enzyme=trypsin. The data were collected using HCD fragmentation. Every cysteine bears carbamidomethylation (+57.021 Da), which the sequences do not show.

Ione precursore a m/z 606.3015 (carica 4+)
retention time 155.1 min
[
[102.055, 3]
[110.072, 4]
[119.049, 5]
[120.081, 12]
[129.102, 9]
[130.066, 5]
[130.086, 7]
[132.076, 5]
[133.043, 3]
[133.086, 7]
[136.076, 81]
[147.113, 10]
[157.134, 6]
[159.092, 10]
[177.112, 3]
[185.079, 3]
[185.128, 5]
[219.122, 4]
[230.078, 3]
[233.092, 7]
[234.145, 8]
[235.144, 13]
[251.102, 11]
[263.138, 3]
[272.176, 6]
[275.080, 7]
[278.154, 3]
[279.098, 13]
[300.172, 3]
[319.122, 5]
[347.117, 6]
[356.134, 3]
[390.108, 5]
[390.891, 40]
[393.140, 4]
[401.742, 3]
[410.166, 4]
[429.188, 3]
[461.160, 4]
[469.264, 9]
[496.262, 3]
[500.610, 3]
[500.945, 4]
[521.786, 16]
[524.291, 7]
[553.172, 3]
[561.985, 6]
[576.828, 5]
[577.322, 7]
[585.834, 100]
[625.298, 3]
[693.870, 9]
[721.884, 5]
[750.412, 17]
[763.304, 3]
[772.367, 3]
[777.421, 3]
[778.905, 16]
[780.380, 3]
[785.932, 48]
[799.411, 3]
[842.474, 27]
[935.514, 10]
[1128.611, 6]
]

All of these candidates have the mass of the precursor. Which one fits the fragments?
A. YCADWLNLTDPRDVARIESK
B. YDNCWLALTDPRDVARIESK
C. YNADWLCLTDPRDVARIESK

Candidate B.

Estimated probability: 99%
Identified fragments: imm. E 102.055, y1-18 129.102, y1-17 130.086, imm. C(cam) 133.043, imm. Y 136.076, y1 147.113, int. LA-28 157.134, imm. W 159.092, int. LA 185.128, int. DN 230.078, y2 234.145, y6^3 235.144, a2 251.102, int. WL-28 272.176, int. NC 275.080, b2 279.098, int. WL 300.172, int. CW-28 319.122, int. CW 347.117, int. DNC 390.108, y10^3 390.891, b3 393.140, y7^2 401.742, int. NCW 461.160, y13^3 500.610, y13^3+i 500.945, y14^3 524.291, b4 553.172, y15^3 561.985, y10-18^2 576.828, y10-17^2 577.322, y10^2 585.834, y12^2 693.870, y13^2 750.412, y14-17^2 777.421, y14^2 785.932, y15^2 842.474, y16^2 935.514